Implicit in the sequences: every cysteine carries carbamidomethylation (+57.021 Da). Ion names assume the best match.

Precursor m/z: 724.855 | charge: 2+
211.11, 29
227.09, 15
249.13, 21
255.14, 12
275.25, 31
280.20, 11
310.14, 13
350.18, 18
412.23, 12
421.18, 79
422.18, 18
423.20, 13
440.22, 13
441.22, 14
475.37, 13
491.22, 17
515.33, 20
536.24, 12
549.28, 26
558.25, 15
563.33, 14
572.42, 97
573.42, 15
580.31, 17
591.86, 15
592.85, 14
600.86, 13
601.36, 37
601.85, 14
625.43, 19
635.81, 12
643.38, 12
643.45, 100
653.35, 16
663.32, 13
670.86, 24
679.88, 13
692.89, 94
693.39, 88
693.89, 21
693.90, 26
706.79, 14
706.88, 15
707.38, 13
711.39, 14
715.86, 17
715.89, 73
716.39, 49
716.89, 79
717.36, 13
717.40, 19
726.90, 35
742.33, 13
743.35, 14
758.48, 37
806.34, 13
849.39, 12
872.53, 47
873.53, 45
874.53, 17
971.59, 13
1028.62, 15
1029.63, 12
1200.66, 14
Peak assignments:
275.25 → y2
475.37 → y4
572.42 → y5
643.45 → y6
758.48 → y7
872.53 → y8
971.59 → y9
1028.62 → y10
1200.66 → y12
600.86 → y12++
249.13 → b2
421.18 → b4
806.34 → b8
625.43 → y6-H2O
549.28 → a6
663.32 → a7
849.39 → a9
715.89 → precursor-H2O++
422.18 → b4 isotope
573.42 → y5 isotope
1029.63 → y10 isotope
Best hit: M(ox)TGDGVNDAPSLKK (99%)
PTMs: oxidation on M1; Monoisotopic mass: 1447.6977 Da; Matched intensity: 41%; Neutral mass: 1447.695 Da; Termini: one end was not made by the enzyme

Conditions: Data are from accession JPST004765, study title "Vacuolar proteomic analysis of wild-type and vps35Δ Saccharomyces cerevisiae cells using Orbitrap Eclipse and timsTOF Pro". This one is from Saccharomyces cerevisiae. Vacuoles isolated from stationary-phase yeast cells; label-free LC-MS/MS acquired on Orbitrap Eclipse and timsTOF Pro for cross-validation. Sample details: strain: BY4741; material: isolated vacuoles; genotype: wild type; time: stationary phase. Proteins were subjected to digestion with trypsin. Low-resolution MS/MS; allow 0.5 m/z on fragment masses.